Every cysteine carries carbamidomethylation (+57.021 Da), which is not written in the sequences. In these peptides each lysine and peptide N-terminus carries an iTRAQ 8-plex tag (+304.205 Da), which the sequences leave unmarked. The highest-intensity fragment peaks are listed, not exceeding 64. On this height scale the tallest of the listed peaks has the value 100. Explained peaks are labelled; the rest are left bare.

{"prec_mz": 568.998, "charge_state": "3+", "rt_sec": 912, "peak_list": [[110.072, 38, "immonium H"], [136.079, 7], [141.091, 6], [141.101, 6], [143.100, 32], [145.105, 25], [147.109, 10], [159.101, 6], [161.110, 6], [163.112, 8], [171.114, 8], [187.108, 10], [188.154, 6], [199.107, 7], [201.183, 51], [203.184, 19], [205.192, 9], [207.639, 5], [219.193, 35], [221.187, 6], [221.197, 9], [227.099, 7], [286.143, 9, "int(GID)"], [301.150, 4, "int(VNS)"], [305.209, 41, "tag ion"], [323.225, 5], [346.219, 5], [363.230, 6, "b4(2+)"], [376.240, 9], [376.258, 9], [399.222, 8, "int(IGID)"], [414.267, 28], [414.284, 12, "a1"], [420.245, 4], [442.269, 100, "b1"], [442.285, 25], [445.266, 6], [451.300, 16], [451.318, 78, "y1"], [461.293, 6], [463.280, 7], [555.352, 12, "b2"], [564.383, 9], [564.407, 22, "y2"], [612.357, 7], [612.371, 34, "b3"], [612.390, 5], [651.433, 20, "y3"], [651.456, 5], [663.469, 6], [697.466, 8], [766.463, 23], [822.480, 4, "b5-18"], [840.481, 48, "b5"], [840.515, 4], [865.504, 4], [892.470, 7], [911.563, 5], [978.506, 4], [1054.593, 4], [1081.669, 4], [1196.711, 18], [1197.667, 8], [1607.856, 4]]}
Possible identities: {"HIGIDVNSIK with an M+1 precursor": 0.85, "HIGIDTEALK": 0.05}
Another sequence also explains some of the peaks.
Mods: only the fixed ones | Intensity explained: 46% | Bond coverage: 8 of 9 | Residues whose order the peaks leave open: V6-N7

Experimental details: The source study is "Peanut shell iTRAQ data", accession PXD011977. Sample from Arachis hypogaea. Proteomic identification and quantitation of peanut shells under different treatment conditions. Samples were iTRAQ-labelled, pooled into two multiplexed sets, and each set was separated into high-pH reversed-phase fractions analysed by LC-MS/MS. Conditions of this sample: run type: fraction series; material: shell; extract: high-pH reversed-phase peptide fraction; itraq channels: mixed treatment conditions. Proteolysis was carried out with trypsin. Acquisition instrument: TripleTOF 5600.